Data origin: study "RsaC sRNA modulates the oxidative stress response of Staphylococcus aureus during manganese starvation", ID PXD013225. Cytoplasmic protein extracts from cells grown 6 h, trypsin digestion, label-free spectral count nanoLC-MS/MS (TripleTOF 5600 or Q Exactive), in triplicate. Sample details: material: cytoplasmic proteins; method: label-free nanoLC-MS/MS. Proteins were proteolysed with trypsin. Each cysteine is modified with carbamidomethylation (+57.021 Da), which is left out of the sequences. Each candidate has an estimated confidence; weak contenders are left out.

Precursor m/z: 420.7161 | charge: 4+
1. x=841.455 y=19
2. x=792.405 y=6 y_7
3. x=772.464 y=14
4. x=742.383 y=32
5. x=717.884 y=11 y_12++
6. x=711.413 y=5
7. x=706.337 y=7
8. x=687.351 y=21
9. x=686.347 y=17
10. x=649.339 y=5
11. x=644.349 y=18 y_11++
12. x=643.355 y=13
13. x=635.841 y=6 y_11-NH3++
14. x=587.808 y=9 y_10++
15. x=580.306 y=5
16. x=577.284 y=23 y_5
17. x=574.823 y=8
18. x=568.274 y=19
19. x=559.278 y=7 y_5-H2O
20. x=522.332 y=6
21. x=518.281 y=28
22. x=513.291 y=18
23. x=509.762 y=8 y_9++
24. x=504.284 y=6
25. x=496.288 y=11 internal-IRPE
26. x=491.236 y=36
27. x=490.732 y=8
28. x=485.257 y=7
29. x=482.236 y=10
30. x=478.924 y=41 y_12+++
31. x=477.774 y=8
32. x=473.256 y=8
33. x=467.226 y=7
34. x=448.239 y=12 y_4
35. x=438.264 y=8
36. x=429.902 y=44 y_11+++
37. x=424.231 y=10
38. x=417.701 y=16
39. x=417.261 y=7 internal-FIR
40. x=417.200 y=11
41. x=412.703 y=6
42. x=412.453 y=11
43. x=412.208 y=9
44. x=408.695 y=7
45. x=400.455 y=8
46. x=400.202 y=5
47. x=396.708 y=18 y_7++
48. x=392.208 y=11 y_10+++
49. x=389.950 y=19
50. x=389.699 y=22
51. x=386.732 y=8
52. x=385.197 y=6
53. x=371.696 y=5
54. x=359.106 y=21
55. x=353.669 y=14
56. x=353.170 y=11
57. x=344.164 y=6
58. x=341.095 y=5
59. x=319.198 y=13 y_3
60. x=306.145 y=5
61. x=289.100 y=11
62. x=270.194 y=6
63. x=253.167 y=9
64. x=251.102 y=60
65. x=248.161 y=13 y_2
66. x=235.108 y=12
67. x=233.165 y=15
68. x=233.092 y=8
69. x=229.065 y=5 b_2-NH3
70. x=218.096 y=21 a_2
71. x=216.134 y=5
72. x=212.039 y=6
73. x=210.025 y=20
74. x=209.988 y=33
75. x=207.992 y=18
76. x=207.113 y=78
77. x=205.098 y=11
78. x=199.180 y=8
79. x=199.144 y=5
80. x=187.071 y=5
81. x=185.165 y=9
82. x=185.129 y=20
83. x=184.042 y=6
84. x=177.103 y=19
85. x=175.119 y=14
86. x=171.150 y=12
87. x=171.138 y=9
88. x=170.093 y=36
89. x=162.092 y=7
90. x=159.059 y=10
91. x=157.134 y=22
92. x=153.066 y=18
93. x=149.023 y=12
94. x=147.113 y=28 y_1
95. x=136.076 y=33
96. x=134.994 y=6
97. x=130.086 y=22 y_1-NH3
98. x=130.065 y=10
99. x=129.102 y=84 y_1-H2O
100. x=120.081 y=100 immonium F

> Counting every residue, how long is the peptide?
Length: 14 residues.

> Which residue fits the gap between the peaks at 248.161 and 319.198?
The observed gap, 71.037, agrees with the residue mass of alanine (A), 71.037.

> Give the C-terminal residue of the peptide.
K, lysine.

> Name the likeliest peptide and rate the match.
NMFIRPESKEEATK
Confidence in the match: confident

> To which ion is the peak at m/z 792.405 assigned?
Peak at m/z 792.405, assigned y_7: the last 7 residues (SKEEATK), charge 1+.